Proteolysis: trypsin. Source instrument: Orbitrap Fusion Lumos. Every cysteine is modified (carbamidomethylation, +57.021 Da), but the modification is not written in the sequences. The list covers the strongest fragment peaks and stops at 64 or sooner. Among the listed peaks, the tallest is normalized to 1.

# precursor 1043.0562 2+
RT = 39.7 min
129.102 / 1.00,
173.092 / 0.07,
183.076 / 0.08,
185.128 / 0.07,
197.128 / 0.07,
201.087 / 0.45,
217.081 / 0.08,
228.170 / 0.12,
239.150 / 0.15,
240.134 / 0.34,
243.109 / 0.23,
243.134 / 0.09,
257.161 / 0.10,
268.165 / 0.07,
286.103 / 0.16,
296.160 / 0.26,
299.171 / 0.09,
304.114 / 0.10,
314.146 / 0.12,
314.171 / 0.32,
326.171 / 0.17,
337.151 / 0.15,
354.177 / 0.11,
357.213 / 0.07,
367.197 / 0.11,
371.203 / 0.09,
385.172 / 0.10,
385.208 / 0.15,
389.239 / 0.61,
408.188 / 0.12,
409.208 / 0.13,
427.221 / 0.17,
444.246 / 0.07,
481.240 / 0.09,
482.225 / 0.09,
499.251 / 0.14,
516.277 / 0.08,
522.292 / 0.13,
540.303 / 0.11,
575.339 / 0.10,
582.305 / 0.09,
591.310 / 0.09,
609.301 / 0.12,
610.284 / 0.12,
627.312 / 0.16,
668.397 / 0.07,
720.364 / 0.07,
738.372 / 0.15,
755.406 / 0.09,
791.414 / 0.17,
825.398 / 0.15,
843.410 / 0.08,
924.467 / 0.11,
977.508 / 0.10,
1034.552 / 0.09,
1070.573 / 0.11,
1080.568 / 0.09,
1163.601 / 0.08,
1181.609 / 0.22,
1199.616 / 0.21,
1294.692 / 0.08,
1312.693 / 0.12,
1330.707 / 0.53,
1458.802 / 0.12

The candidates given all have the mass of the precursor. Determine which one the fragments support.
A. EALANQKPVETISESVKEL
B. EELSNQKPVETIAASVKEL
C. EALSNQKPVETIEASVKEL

Which one? A, EALANQKPVETISESVKEL.

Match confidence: confident, 99%
Labelled peaks: 389.239 (y3+), 1330.707 (y12+), 201.087 (b2+), 314.171 (b3+), 296.160 (b3-H2O+), 243.109 (int. NQ), 1181.609 (b11+), 326.171 (int. PVE), 791.414 (y7+), 427.221 (int. PVET), 286.103 (int. SES-H2O), 627.312 (b6+), 385.208 (b4+), 738.372 (b7-NH3+), 499.251 (b5+), 610.284 (b6-NH3+), 609.301 (b6-H2O+), 1458.802 (y13+), 1312.693 (y12-H2O+), 314.146 (int. ANQ), 228.170 (int. VK), 367.197 (b4-H2O+), 540.303 (int. PVETI), 257.161 (int. QK), 304.114 (int. SES), 977.508 (b18++), 575.339 (y5+), 755.406 (b7+), 582.305 (b11-H2O++), 1034.552 (precursor-NH3++), 371.203 (int. NQK), 482.225 (b5-NH3+), 481.240 (b5-H2O+), 299.171 (int. LAN), 1080.568 (b10+), 591.310 (b11++), 243.134 (y2-H2O+), 1163.601 (b11-H2O+), 1294.692 (b12+), 217.081 (int. SE), 183.076 (b2-H2O+), 444.246 (int. ESVK), 357.213 (a4+), 173.092 (a2+), 197.128 (int. PV), 185.128 (int. AL)